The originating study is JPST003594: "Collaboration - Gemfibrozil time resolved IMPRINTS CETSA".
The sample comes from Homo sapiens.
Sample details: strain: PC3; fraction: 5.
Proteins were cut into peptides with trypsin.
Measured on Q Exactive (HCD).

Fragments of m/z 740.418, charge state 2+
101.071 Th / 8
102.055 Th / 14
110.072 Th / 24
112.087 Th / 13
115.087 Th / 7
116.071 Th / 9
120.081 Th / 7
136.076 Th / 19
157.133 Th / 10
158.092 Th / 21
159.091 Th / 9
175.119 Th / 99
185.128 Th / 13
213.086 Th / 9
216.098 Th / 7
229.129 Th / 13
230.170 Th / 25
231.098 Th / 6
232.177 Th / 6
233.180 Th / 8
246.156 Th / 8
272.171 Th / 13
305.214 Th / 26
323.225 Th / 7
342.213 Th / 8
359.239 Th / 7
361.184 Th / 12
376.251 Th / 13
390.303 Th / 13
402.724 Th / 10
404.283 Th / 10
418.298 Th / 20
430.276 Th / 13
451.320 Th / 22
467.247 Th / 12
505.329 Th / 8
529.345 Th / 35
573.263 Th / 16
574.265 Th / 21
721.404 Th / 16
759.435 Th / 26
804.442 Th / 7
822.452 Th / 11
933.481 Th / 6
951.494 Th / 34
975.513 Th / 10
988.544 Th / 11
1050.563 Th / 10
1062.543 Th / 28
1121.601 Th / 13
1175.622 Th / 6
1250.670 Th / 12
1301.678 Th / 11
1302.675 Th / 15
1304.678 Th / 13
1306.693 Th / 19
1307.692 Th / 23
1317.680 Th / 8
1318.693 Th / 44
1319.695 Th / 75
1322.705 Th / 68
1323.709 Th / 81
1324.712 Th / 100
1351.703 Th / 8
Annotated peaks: 175.119 (y1 +R); 246.156 (y2 +A); 359.239 (y3 +L); 430.276 (y4 +A); 529.345 (y5 +V); 759.435 (y7 +TE); 975.513 (y9 +SE); 1062.543 (y10 +S); 418.298 (b1 +[+304.2071]-L); 505.329 (b2 +S); 721.404 (b4 +SE); 822.452 (b5 +T); 951.494 (b6 +E); 1050.563 (b7 +V); 1121.601 (b8 +A); 158.092 (y1-NH3); 229.129 (y2-NH3); 342.213 (y3-NH3); 804.442 (b5-H2O); 933.481 (b6-H2O); 390.303 (a1); 102.055 (imm. E); 112.087 (imm. R-NH3); 305.214 (whole tag)
Ranked matches:
1) [+304.2071]-LSSETEVALAR - 99%
Molecular formula: C57[13C]7H111N15[15N]2O22
Calculated monoisotopic mass: 1478.8265 Da
Share of listed intensity explained: 37%
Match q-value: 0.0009
Protein match: Microtubule-associated protein 4 (MAP4, P27816)
Neutral mass: 1478.821 Da
Order not shown by the fragments: S3-E4